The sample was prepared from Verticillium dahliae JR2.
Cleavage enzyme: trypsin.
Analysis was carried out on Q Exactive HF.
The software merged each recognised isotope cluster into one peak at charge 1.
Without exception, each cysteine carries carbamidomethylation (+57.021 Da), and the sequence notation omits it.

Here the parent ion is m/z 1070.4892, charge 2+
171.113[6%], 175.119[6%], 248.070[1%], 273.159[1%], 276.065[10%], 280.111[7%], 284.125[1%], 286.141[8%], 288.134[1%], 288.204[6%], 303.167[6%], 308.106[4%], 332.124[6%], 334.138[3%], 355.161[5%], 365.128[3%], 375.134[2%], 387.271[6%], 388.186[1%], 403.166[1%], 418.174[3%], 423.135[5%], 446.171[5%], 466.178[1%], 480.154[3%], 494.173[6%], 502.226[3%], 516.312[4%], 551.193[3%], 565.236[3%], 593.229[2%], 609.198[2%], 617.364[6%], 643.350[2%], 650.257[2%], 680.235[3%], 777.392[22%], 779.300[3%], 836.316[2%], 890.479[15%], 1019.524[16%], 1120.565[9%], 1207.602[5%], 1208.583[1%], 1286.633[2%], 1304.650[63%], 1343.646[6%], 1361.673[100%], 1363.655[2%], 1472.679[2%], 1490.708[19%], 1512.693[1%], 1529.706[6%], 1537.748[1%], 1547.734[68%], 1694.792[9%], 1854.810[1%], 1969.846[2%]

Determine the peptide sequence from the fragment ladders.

Since the precursor at m/z 1070.4892 has charge 2+, its neutral mass is 2138.964 Da.

y series, C-terminal residue first, counted from water plus a proton (19.018):
y1 175.119: +156.101 = R
y2 288.204: +113.085 = L/I
y3 387.271: +99.067 = V
y4 516.312: +129.041 = E
y5 617.364: +101.052 = T
y6 777.392: +160.028 = C(+57.02)
y7 890.479: +113.087 = L/I
y8 1019.524: +129.045 = E
y9 1120.565: +101.041 = T
y10 1207.602: +87.037 = S
y11 1304.650: +97.048 = P
y12 1361.673: +57.023 = G
y13 1490.708: +129.035 = E
y14 1547.734: +57.026 = G
y15 1694.792: +147.058 = F
y16 1854.810: +160.018 = C(+57.02)
y17 1969.846: +115.036 = D
Interval from the last y ion to the full peptide (MH+): 170.13 = a gap that could be A + V, or G + L/I

b ladder, read from the N-terminal end, beginning with a proton (1.007):
b2 171.113: +170.106 = a gap that could be A + V, or G + L/I
b3 286.141: +115.028 = D
b4 446.171: +160.030 = C(+57.02)
b5 593.229: +147.058 = F
b6 650.257: +57.028 = G
b7 779.300: +129.043 = E
b8 836.316: +57.016 = G

Result: (170.106 Da)DCFGEGPSTELCTEVLR, incomplete where a mass is shown. L = Leu or Ile.

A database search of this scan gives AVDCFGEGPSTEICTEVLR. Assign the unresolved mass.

- AV: calculated 170.106, observed 170.106
Peptide mass: 2138.961 Da (calculated).

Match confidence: 99%
Ion assignments:
171.113  b2
175.119  y1
248.070  int(DC-CO)
276.065  int(DC)
280.111  int(CF-CO)
284.125  int(EGP)
286.141  b3
288.204  y2
308.106  int(CF)
334.138  int(FGE)
365.128  int(CFG)
375.134  int(VDC)
387.271  y3
403.166  int(EIC)
418.174  a4
423.135  int(DCF)
446.171  b4
480.154  int(DCFG)
494.173  int(CFGE)
516.312  y4
593.229  b5
617.364  y5
650.257  b6
777.392  y6
779.300  b7
836.316  b8
890.479  y7
1019.524  y8
1120.565  y9
1207.602  y10
1286.633  y11-H2O
1304.650  y11
1343.646  y12-H2O
1361.673  y12
1472.679  y13-H2O
1490.708  y13
1529.706  y14-H2O
1547.734  y14
1694.792  y15
1854.810  y16
1969.846  y17